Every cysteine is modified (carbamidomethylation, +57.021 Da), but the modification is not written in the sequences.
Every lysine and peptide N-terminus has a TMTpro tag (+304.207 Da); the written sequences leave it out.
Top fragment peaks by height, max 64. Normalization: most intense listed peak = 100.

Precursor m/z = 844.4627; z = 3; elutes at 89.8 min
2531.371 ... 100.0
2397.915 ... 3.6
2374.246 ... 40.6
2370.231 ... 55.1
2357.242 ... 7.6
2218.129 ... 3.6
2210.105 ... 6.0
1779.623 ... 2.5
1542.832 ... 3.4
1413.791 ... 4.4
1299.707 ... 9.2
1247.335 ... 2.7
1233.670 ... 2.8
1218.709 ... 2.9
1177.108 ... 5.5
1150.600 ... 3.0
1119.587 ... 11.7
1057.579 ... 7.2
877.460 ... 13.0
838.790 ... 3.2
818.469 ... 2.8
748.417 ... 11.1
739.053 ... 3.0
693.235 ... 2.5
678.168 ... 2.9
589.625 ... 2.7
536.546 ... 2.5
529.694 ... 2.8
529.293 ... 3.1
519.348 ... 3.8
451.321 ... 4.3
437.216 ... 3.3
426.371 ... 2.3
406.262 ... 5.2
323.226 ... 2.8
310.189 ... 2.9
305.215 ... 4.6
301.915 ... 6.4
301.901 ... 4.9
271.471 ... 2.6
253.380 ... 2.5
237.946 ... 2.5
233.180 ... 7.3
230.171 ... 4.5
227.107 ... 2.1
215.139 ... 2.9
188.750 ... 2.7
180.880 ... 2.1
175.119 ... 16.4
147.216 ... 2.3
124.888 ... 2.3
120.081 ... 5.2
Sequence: TLNDELEIIEGMKFDR
Assignment confidence: very high, 99%
Could also be: n/a
PTMs: only the fixed ones
Formula: C99[13C]14H185N23[15N]4O35S
Mass error: +2.5 ppm
Share of listed intensity explained: 49%
Bonds covered: 9 of 15
Observed mass: 2530.366 Da
Order not fixed by the main ion series: N3-D4, L6-E7, I9-E10, G11-K13, F14-D15
Interpreted peaks:
m/z 175.119: y1
m/z 437.216: y3
m/z 1057.579: y6
m/z 529.293: y6 2+
m/z 1299.707: y8
m/z 406.262: b1
m/z 519.348: b2
m/z 748.417: b4
m/z 877.460: b5
m/z 1119.587: b7
m/z 2357.242: b15
m/z 838.790: precursor-NH3 3+
m/z 2531.371: precursor
m/z 120.081: immonium F
m/z 305.215: whole tag

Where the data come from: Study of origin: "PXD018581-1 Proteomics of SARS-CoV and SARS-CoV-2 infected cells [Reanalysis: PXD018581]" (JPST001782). Recorded for this sample: organism: Homo sapiens; strain: H1299; material: cells. Cleaved with trypsin. The mass spectrometer used for acquisition was Q Exactive HF-X.